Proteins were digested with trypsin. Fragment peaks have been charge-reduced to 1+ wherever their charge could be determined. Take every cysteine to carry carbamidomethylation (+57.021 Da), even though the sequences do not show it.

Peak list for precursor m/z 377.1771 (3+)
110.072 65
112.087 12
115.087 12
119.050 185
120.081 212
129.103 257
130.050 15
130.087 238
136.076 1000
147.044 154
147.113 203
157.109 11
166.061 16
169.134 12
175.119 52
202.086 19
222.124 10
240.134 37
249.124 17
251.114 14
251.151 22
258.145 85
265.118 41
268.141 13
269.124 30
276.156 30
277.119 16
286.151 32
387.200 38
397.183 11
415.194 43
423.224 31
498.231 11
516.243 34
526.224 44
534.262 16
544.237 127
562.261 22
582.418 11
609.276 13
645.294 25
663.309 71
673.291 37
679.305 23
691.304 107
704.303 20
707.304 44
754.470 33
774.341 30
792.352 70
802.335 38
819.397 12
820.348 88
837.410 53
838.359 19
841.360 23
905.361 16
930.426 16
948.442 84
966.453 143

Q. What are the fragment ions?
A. 112.09 (R-NH3 immonium), 120.08 (F immonium), 129.10 (y1-H2O), 130.09 (y1-NH3), 136.08 (Y immonium), 147.11 (y1), 249.12 (EF-CO internal), 258.15 (y2-H2O), 265.12 (a2), 268.14 (ER-H2O internal), 276.16 (y2), 277.12 (EF internal), 286.15 (ER internal), 397.18 (ERE-H2O internal), 415.19 (ERE internal), 423.22 (y3), 534.26 (y4-H2O), 544.24 (EREE internal), 562.26 (REEF internal), 679.31 (a5), 707.30 (b5), 819.40 (y6-H2O), 837.41 (y6), 948.44 (y7-H2O), 966.45 (y7)

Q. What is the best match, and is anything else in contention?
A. YEREEFEK (confidence 99%)

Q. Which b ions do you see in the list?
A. b5.

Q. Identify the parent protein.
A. Large ribosomal subunit protein uL16 (LOC118266624, A0A2H1VRE1, Spodoptera frugiperda), residues 176 to 183 (shared; other genes: 2).